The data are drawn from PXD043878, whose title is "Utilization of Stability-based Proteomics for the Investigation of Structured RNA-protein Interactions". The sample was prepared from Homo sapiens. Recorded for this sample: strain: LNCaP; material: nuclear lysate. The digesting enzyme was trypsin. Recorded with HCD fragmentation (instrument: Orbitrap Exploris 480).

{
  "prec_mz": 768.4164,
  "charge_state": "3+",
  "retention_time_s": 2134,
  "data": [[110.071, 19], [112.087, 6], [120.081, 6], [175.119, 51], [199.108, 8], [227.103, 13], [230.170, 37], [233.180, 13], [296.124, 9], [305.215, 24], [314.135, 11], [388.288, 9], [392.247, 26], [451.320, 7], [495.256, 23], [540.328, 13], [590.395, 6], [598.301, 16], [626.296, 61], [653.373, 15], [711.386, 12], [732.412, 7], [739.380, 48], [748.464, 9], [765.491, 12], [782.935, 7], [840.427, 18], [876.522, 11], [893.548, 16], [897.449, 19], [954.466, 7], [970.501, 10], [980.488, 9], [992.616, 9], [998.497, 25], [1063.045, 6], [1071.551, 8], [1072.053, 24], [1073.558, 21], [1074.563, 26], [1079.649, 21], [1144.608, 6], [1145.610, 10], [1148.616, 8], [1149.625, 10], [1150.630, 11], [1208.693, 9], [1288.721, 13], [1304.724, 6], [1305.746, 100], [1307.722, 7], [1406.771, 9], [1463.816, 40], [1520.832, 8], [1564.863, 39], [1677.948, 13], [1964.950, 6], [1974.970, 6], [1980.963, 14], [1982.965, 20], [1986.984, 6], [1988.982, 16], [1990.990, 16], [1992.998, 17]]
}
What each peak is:
mz,ion
112.087,immonium R-NH3
175.119,y1
199.108,int TP
227.103,int PE
296.124,int PES-H2O
305.215,whole tag
314.135,int PES
392.247,b1
495.256,b2
540.328,y7++
590.395,y2-NH3
598.301,a3
626.296,b3
653.373,y9++
711.386,a4
732.412,y11++
739.380,b4
748.464,y4-NH3
765.491,y4
782.935,y12++
840.427,b5
876.522,y5-NH3
893.548,y5
897.449,b6
970.501,a7
980.488,b7-H2O
992.616,y6
998.497,b7
1079.649,y7
1208.693,y8
1288.721,y9-NH3
1305.746,y9
1463.816,y11
1564.863,y12
1677.948,y13
Peptide: [TMTpro]-SCMLTGTPESVQSAK[TMTpro]R (prob. 0.99)
Calculated mass: 2302.2270 Da | Error: +0.1 ppm | Share of listed intensity explained: 67% | Bonds covered: 13 of 15 | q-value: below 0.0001 | Species: Homo sapiens | Precursor neutral mass: 2302.227 Da